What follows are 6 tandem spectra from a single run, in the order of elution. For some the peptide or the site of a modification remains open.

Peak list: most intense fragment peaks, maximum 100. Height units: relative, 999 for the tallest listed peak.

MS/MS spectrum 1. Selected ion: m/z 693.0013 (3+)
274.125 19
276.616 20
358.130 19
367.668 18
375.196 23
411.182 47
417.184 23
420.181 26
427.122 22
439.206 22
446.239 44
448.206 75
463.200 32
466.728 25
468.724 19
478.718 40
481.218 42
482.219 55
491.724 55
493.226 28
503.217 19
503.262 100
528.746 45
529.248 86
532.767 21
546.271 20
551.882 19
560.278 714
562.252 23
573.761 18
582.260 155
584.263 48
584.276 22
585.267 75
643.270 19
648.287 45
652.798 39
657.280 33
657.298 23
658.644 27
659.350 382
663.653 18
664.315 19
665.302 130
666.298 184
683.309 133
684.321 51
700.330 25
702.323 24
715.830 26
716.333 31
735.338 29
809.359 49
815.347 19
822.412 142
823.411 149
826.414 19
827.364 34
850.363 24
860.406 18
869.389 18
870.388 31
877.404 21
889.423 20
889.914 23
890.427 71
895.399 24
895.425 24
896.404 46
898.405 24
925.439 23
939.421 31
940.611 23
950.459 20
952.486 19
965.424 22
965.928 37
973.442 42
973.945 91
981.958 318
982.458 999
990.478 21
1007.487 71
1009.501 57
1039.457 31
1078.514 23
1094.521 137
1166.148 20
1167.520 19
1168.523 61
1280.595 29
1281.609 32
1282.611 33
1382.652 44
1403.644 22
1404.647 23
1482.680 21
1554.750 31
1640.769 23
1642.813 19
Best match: no confident match

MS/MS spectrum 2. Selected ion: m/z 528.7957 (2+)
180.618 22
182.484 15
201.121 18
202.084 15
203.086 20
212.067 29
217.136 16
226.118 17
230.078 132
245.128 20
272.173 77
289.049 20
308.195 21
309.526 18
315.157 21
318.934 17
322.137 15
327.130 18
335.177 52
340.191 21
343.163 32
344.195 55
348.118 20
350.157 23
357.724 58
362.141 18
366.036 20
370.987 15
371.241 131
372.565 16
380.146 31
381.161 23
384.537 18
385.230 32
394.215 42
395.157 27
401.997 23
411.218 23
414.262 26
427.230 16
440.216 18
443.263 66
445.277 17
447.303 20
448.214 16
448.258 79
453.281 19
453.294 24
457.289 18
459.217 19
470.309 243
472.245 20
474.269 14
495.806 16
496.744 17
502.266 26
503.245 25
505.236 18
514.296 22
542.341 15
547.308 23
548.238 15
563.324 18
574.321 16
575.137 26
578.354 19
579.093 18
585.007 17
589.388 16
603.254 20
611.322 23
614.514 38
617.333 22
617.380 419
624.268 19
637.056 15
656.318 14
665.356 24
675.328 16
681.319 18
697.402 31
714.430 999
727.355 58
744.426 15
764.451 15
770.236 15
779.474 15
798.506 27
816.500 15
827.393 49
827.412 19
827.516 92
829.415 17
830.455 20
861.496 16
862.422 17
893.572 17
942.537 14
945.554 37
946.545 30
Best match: [+57.0215]-GDLPFVVPR (prob. 0.85)
What each peak is: a2 202.084, b2-H2O 212.067, int(PF-CO) 217.136, b2 230.078, int(PF) 245.128, y2 272.173, b3 343.163, int(PFV) 344.195, y3 371.241, y7(2+) 414.262, b4 440.216, y4-NH3 453.281, y4 470.309, y5 617.380, y6-NH3 697.402, y6 714.430, y7 827.516, y8 942.537

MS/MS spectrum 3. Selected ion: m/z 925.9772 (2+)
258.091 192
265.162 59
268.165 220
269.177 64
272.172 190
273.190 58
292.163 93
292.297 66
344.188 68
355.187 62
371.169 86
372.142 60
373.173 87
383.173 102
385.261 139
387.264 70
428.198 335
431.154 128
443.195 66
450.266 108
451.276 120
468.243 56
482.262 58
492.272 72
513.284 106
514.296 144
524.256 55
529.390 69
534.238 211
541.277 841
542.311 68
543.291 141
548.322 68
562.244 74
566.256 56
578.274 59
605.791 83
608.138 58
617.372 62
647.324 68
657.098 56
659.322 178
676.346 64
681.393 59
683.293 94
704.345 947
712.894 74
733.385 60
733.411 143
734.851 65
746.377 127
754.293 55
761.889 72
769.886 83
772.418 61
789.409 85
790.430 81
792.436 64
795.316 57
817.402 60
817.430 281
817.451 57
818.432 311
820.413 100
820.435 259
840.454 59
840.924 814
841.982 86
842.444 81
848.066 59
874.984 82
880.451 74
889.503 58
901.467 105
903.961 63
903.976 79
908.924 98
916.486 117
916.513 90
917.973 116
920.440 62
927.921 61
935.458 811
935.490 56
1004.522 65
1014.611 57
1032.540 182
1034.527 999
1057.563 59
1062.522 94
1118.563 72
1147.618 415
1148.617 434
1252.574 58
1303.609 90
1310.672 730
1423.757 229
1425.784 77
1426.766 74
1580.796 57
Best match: [+57.0215]-LPC[+57.0215]IYLVDSGGAYLPR (prob. 0.90)
What each peak is: int(PC[+57.0215]) 258.091, b2 268.165, y2 272.172, y3 385.261, b3 428.198, a4 513.284, int(PC[+57.0215]IY) 534.238, b4 541.277, y4 548.322, y12-NH3(2+) 647.324, a5 676.346, b5 704.345, y7 733.411, b6 817.430, y8 820.435, y15(2+) 840.924, b7 916.486, y9 935.458, y10 1034.527, b9 1118.563, y11 1147.618, y11 M+1 1148.617, y12 1310.672, y13 1423.757

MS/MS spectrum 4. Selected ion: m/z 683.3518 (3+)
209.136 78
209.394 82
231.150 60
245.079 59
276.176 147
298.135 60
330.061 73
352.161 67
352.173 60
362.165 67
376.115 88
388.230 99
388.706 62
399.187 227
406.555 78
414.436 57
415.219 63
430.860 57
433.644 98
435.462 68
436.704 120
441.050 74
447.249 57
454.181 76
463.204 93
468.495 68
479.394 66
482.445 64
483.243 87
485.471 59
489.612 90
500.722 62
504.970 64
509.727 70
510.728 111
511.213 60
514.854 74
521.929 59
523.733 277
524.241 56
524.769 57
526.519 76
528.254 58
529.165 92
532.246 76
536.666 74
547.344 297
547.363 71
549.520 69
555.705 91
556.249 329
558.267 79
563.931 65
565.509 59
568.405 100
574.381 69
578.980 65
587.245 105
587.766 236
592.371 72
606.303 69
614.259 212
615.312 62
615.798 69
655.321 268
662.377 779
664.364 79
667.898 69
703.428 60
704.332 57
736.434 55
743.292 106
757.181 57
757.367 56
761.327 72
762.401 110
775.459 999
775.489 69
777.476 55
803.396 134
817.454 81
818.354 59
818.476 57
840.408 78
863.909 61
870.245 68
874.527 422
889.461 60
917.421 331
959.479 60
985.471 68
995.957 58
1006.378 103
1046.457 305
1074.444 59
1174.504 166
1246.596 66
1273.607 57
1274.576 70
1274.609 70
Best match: FVDH[+57.0215]VFDEQVIDSLTVK (prob. 0.35) or [+57.0215]-FVDHVFDEQVIDSLTVK (prob. 0.30) or FVD[+57.0215]HVFDEQVIDSLTVK (prob. 0.05)
Localization is not certain.
What each peak is, taking the likeliest candidate: int(DE) 245.079, b3 362.165, y7(2+) 388.230, int(VIDS) 415.219, b8(2+) 523.733, a4 528.254, y5 547.344, b4 556.249, b9(2+) 587.766, y11-NH3(2+) 615.312, b5 655.321, y6 662.377, y7 775.459, y8 874.527, b7 917.421, b8 1046.457, b9 1174.504, b10 1273.607, b10 M+1 1274.609

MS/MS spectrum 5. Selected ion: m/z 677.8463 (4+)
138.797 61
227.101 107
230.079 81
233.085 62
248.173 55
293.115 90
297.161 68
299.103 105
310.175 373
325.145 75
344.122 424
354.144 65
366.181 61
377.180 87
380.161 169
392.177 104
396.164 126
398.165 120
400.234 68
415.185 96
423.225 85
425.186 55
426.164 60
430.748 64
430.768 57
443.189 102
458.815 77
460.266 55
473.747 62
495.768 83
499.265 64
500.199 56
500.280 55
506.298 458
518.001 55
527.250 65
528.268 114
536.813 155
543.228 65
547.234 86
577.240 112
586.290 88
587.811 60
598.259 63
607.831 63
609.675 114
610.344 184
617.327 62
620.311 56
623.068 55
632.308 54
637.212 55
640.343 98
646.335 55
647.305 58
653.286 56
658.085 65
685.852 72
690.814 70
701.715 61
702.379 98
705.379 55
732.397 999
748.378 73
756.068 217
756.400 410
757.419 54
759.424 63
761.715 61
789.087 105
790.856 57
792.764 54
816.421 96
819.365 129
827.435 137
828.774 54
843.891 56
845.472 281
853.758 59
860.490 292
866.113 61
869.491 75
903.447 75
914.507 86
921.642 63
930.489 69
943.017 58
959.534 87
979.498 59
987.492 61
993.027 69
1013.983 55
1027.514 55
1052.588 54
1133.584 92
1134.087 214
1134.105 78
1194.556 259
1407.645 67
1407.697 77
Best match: [+57.0215]-GDNVYEFHLEFLDLVKPEPVYK (prob. 0.70)
What each peak is: b2 230.079, y2 310.175, b3 344.122, int(NVY) 377.180, int(PEPV) 423.225, b4-H2O 425.186, b4-NH3 426.164, y7(2+) 430.748, b4 443.189, y4 506.298, y9(2+) 536.813, int(YEFH) 577.240, int(PEPVY) 586.290, y15(3+) 609.675, y5-H2O 617.327, y17(3+) 701.715, y6 732.397, y18(3+) 756.068, y18(3+) M+1 756.400, y19(3+) 789.087, y14(2+) 845.472, y7 860.490, y18(2+) 1133.584, y18(2+) M+1 1134.087

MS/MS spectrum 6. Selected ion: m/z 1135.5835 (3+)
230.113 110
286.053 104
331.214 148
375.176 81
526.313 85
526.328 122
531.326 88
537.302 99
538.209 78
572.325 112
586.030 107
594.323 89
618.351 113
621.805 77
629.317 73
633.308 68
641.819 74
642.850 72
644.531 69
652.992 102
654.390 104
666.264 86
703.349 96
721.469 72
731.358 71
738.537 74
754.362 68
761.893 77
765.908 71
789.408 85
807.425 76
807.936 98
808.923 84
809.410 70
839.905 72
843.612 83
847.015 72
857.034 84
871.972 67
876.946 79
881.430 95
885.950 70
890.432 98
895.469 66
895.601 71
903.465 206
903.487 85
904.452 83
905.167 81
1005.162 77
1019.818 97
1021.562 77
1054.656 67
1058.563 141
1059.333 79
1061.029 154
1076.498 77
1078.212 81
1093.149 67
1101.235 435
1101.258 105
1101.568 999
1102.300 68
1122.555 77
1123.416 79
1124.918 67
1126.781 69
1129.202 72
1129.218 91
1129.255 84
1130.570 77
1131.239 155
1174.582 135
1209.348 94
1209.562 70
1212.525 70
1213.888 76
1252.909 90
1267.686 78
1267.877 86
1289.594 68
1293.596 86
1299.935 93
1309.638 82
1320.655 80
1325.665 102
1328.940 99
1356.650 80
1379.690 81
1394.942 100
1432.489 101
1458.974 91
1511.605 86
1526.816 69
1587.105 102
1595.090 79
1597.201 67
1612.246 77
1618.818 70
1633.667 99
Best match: ILASWTNSAIQVLESSSPSLTDSLN[+0.9840]GNSSIVGR (prob. 0.40) or ILASWTNSAIQVLESSSPSLTDSLNGN[+0.9840]SSIVGR (prob. 0.05)
Localization is not certain.
What each peak is, taking the likeliest candidate: y3 331.214, y5 531.326, y6 618.351, y8 789.408, y16(2+) 809.410, y9 904.452, y21(2+) 1061.029, y22-H2O(2+) 1101.568, y23(2+) 1174.582, b12-NH3 1267.686, y13 1320.655, b14 1526.816

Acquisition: The material is from Homo sapiens. Sample details: strain: FreeStyle 293-F; material: cells; treatment: glucagon (1-29); dose: 1 µM; time: 10 min. Cleaved with trypsin.